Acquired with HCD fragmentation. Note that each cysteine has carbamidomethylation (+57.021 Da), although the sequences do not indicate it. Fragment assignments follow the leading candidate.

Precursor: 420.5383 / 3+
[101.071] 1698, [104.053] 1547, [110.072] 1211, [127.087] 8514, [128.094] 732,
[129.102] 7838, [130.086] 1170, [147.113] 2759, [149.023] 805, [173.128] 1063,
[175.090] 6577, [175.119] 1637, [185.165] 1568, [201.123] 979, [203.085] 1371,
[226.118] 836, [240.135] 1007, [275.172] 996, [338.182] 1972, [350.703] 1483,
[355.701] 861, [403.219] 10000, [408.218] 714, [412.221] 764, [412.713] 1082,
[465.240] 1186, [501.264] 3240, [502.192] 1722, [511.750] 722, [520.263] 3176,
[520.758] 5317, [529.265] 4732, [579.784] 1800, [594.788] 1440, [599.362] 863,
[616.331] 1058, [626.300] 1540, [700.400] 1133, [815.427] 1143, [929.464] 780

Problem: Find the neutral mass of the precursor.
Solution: 1258.593 Da, which is the difference m/z − 1.00728 multiplied by 3.

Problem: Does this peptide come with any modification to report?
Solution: Yes. The peptide carries the following: deamidation on N5.

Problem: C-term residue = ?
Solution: The residue is lysine (K).

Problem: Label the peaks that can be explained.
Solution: 101.071: immonium Q, 104.053: immonium M, 129.102: y(1)-H2O, 130.086: y(1)-NH3, 147.113: y(1), 175.090: a(2), 203.085: b(2), 275.172: y(2), 350.703: y(6)++, 408.218: y(7)++, 412.221: internal N(deam)AKP, 465.240: y(8)++, 501.264: y(4), 520.263: y(9)-H2O++, 520.758: y(9)-NH3++, 529.265: y(9)++, 594.788: y(10)++, 700.400: y(6), 815.427: y(7), 929.464: y(8)

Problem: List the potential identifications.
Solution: AMQNN(deam)AKPEQK 0.98

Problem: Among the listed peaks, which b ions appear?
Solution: b2.

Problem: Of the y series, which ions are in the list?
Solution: y1, y2, y4, y6, y7, y8, y9 and y10.

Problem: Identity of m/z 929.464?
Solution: m/z: 929.464 | Ion: y(8) | Description: the last 8 residues (NNAKPEQK), charge 1+

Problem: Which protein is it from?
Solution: Proteasomal ubiquitin receptor ADRM1 (ADRM1, Q16186), residues 380 to 390.